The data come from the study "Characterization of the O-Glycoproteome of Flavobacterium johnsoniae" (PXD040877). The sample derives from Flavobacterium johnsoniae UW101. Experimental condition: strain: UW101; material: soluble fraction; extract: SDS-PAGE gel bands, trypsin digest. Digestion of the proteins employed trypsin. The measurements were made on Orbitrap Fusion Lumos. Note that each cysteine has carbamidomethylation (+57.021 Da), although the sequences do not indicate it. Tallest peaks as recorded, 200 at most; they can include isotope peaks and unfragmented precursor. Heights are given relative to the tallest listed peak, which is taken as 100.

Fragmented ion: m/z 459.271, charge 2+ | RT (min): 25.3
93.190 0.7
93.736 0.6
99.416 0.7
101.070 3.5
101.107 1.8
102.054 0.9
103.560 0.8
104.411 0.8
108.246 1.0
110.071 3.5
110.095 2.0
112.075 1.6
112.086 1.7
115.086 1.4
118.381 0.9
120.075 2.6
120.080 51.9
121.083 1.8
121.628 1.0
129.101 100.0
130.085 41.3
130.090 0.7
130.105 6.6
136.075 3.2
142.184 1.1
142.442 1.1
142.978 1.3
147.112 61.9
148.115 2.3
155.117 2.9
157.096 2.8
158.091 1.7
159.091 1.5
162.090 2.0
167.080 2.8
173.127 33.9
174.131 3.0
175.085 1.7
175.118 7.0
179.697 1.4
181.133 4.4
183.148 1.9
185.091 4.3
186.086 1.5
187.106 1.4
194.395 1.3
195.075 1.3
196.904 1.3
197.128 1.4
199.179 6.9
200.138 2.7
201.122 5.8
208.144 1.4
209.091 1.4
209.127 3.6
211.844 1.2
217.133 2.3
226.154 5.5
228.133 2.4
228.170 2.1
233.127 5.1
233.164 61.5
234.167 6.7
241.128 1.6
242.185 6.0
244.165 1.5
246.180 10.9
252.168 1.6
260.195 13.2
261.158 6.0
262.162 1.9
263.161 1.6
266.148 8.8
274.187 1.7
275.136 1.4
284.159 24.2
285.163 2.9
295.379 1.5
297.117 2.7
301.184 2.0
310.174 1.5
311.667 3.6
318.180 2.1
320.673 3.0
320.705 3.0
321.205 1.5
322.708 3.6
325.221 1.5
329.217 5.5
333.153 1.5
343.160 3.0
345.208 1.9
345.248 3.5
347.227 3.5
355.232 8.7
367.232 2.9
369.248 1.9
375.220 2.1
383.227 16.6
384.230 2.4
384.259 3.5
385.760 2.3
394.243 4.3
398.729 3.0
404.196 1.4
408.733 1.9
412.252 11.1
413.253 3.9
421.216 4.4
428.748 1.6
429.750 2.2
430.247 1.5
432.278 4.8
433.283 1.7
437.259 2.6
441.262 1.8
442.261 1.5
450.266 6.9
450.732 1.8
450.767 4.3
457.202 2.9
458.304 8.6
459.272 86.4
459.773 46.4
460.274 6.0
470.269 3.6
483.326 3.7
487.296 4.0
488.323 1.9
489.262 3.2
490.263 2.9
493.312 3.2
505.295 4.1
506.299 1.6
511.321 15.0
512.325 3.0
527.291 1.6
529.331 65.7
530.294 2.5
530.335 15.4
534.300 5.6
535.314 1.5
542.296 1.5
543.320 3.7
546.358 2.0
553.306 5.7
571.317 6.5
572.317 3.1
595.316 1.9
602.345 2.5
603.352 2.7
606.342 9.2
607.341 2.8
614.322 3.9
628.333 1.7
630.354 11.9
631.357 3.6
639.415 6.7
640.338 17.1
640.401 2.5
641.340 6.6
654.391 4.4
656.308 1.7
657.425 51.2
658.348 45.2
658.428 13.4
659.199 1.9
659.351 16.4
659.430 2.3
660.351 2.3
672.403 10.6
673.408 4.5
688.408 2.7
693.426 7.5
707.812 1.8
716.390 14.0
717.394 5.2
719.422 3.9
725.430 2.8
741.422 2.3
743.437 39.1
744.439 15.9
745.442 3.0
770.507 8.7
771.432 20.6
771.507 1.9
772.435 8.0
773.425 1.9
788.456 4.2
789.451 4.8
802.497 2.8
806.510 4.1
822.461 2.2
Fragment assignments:
101.11: imm K
112.09: imm R-NH3
129.10: y1-H2O
130.09: y1-NH3
130.11: y1-H2O isotope
147.11: y1
148.12: y1 isotope
242.19: y2-H2O
260.20: y2
320.67: b6-H2O++
329.22: y3-H2O
347.23: y3
450.27: p-H2O++
450.77: p-H2O++ isotope
459.27: p++
459.77: p++ isotope
460.27: p++ 2nd isotope
470.27: b4
505.30: y5
506.30: y5 isotope
543.32: a5
553.31: b5-H2O
571.32: b5
572.32: b5 isotope
606.34: y6
607.34: y6 isotope
630.35: a6
631.36: a6 isotope
640.34: b6-H2O
641.34: b6-H2O isotope
658.35: b6
659.35: b6 isotope
660.35: b6 2nd isotope
719.42: y7
743.44: a7
744.44: a7 isotope
745.44: a7 2nd isotope
771.43: b7
772.44: b7 isotope
Proposed peptide: [Acetyl]-RLTGTSLK
Confidence: 0.85
Could also be: other (0.15)
Modifications: acetylation on the N-terminus | Elemental formula: C39H72N12O13 | Matched intensity: 45% | Bond coverage: 7 of 7 | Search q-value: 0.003 | Precursor neutral mass: 916.527 Da | Order not shown by the fragments: none